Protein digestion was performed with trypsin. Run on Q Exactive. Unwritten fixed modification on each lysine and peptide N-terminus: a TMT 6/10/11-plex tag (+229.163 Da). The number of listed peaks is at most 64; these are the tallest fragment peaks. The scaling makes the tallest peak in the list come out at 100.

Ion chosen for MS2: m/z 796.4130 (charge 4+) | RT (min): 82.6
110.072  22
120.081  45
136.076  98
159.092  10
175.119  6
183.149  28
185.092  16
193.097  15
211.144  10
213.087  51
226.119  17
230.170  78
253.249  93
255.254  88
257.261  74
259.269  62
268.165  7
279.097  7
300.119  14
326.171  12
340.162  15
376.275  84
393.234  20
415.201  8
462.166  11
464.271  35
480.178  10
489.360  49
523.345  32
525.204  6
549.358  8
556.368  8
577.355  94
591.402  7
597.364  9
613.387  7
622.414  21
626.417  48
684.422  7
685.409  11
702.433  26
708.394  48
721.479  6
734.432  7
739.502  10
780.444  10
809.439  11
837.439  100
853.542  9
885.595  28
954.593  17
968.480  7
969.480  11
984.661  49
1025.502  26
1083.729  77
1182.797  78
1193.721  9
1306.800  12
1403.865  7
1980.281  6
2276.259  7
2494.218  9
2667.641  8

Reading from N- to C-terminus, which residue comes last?
Lysine (K)

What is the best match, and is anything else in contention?
  YALMEMGYDSPDLPIGM[Oxidation]VTNLHLK | almost certain, 99%

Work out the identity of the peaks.
mz,ion
110.072,immonium H
136.076,immonium Y
230.170,tag ion
268.165,int PIG
300.119,int DSP
326.171,int PDL
376.275,y1
393.234,b1
415.201,int PIGM[Oxidation]
464.271,b2
489.360,y2
549.358,a3
577.355,b3
626.417,y3
702.433,y11-CH4SO++
708.394,b4
734.432,y11++
739.502,y4
809.439,a5
837.439,b5
853.542,y5
954.593,y6
968.480,b6
1025.502,b7
1193.721,y9-CH4SO
1306.800,y10-CH4SO
1403.865,y11-CH4SO

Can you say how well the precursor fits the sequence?
The computed m/z is 796.4140; the error is therefore -1.2 ppm.